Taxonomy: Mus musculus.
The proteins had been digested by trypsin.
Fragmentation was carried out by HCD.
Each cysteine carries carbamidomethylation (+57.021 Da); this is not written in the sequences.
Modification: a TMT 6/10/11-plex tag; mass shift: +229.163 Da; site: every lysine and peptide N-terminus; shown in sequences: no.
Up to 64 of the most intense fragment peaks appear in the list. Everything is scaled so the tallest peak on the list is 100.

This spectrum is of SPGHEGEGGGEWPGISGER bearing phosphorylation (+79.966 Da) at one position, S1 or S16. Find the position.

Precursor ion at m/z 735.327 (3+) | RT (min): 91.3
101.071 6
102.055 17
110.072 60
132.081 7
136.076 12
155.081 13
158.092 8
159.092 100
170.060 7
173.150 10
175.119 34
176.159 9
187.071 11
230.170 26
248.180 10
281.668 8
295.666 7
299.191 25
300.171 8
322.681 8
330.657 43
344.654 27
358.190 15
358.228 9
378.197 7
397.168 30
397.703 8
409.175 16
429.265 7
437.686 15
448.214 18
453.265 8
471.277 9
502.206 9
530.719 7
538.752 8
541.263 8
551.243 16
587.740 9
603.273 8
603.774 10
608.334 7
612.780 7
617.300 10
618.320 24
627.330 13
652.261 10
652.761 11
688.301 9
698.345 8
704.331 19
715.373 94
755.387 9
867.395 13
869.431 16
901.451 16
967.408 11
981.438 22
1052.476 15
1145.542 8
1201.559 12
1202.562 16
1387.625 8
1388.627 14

The modified site is S1, giving S(ph)PGHEGEGGGEWPGISGER. ion(s): b4^2+ at 344.654, b1 at 397.168 and y7 at 715.373 | fits: S1 | does not fit: S16.

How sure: 0.99
Annotated peaks:
102.06  imm(E)
110.07  imm(H)
155.08  int. PG
158.09  y1-17
159.09  imm(W)
175.12  y1
187.07  int. EG
230.17  intact tag
295.67  b4-98^2+
344.65  b4^2+
358.19  y7^2+
397.17  b1
409.18  b5^2+
437.69  b6^2+
448.21  y4
453.27  b3-98
502.21  b7^2+
530.72  b8^2+
538.75  b10-98^2+
541.26  int. PGISGE
551.24  b3
587.74  b10^2+
603.27  b11-98^2+
603.77  b11-98^2+ M+1
618.32  y6
652.26  b11^2+
652.76  b11^2+ M+1
688.30  b4
698.35  y7-17
715.37  y7
901.45  y8
1201.56  y12
1202.56  y12 M+1
1387.63  y14